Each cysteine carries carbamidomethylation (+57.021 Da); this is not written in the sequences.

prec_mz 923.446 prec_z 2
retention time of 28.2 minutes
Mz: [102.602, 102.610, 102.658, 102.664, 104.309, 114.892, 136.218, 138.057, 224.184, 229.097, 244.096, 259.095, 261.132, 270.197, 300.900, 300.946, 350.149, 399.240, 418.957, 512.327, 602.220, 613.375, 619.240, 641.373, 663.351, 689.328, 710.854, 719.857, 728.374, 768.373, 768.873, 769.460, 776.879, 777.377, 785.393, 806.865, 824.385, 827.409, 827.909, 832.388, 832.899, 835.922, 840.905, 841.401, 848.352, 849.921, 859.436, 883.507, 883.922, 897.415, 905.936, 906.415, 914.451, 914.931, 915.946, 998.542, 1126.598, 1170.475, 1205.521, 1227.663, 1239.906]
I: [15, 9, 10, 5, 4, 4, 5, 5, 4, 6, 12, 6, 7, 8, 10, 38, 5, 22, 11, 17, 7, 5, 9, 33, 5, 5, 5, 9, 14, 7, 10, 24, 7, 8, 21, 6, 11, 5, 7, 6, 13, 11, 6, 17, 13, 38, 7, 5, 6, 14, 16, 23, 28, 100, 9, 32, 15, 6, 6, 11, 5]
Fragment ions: {"y5": 619.240, "y7 +QT": 848.352, "y10 +KND": 1205.521, "b2 +RI": 270.197, "b3 +E": 399.240, "b4 +L": 512.327, "b5 +E": 641.373, "b6 +K": 769.460, "b7 +N": 883.507, "b8 +D": 998.542, "b9 +Q": 1126.598, "b10 +T": 1227.663, "b12(2+) +NN": 728.374, "b13(2+) +N": 785.393, "b14(2+) +E": 849.921, "y2-18": 259.095, "y5-17": 602.220, "b12-17(2+)": 719.857, "b13-17(2+)": 776.879, "b14-18(2+)": 840.905, "b14-17(2+)": 841.401, "a5": 613.375, "prec-18(2+)": 914.451, "prec-17(2+)": 914.931, "int NN": 229.097, "int DQ": 244.096, "b13-17(2+)+i": 777.377}
Peptide: RIELEKNDQTNNNEE
ID confidence: 99%
Chemical formula: C73H120N24O32
Intensity explained: 61%
Cleavages seen: 12 of 14
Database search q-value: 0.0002
Species: Carnobacterium divergens
Order not shown by the fragments: R1-I2

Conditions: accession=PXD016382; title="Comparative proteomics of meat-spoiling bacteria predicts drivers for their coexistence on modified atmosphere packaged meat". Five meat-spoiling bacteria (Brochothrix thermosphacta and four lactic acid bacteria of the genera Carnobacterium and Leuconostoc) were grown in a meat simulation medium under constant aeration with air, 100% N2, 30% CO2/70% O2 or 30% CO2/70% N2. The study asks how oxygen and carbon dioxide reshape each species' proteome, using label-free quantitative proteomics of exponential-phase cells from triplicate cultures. Conditions of this sample: material: bacterial cells; medium: meat simulation medium; time: exponential growth phase. The enzyme used for digestion was trypsin. These are HCD spectra acquired on Q Exactive HF-X.